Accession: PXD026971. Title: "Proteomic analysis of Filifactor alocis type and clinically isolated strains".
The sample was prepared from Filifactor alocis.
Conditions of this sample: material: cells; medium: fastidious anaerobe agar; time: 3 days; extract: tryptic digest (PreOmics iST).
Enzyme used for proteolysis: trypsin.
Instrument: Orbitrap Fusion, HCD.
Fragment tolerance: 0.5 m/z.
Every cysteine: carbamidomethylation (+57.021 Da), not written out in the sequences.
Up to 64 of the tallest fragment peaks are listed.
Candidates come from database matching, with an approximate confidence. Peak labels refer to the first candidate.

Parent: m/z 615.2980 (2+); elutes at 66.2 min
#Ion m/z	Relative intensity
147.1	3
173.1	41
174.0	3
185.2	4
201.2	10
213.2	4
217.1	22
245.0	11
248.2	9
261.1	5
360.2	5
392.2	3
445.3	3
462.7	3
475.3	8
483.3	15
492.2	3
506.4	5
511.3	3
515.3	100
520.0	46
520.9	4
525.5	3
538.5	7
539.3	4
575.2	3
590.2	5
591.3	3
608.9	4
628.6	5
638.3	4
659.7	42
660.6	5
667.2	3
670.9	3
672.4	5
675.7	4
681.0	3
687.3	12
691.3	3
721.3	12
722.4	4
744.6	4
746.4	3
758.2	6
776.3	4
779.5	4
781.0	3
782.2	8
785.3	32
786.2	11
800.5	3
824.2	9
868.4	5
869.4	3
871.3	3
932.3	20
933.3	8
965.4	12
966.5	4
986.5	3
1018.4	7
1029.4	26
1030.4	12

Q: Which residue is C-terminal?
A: K, lysine.

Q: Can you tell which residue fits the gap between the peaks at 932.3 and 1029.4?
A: The distance between the peaks is 97.1, which fits the residue mass of proline (P), 97.1.

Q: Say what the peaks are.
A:
147.1  y1
173.1  a2
201.2  b2
248.2  y2
445.3  b4
515.3  y8^2+
638.3  y5
721.3  b6-H2O
722.4  b6-H2O isotope
785.3  y6
786.2  y6 isotope
932.3  y7
933.3  y7 isotope
965.4  b8-NH3
966.5  b8-NH3 isotope
1029.4  y8
1030.4  y8 isotope

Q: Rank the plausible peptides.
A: SIPFFM(ox)NETK
Probability correct: 99%

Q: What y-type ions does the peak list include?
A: y1, y2, y5, y6, y7 and y8.

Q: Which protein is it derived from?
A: SLH domain-containing protein (HMPREF0389_01571, D6GTY1), residues 121 to 130.

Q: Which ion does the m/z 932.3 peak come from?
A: Peak at m/z 932.3, assigned y7: the last 7 residues (FFMNETK), charge 1+.